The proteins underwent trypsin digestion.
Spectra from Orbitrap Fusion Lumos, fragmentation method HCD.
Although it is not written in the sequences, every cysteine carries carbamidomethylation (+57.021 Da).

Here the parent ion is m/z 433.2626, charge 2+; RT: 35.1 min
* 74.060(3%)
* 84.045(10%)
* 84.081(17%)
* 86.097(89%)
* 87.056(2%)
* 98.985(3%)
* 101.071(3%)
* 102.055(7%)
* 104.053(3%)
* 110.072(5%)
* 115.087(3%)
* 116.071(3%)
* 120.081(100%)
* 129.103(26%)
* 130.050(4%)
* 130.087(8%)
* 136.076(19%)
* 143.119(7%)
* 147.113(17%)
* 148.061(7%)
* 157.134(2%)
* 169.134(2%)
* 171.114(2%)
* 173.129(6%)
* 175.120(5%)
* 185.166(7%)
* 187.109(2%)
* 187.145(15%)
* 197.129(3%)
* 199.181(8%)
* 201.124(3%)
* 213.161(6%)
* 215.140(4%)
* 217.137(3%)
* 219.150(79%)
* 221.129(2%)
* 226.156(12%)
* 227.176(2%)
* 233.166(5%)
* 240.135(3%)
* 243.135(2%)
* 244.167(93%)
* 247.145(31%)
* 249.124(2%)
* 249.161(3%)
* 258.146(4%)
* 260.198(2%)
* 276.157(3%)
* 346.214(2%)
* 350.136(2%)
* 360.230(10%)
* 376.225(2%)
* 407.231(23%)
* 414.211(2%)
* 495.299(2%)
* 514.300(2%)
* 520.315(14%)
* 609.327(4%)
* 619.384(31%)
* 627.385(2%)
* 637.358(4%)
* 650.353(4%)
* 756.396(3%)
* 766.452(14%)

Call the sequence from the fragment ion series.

In neutral form, the 2+ precursor at m/z 433.2626 has a mass of 864.511 Da.

y series read C-terminus first; origin at water plus a proton (19.018):
y1 147.113: +128.095 = K
y2 244.167: +97.054 = P
y3 407.231: +163.064 = Y
y4 520.315: +113.084 = L/I
y5 619.384: +99.069 = V
y6 766.452: +147.068 = F
Intact peptide (MH+) less the final y ion: 99.07 = V

Start at 1.007 (a proton) and follow the b series from the N-terminus:
b2 247.145: +246.138 = a gap (could be F + V, in either order)
b3 346.214: +99.069 = V

So the match is VFVLYPK, and its mass works out to 864.511 Da. The mass differences alone cannot distinguish L from I.

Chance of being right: 0.99
What each peak is: 84.081 K-NH3 immonium | 86.097 L/I immonium | 120.081 F immonium | 129.103 y1-H2O | 130.087 y1-NH3 | 136.076 Y immonium | 147.113 y1 | 185.166 int VL-CO | 213.161 int VL | 219.150 a2 | 226.156 y2-H2O | 244.167 y2 | 247.145 b2 | 346.214 b3 | 360.230 int FVL | 376.225 int VLY | 407.231 y3 | 520.315 y4 | 619.384 y5 | 766.452 y6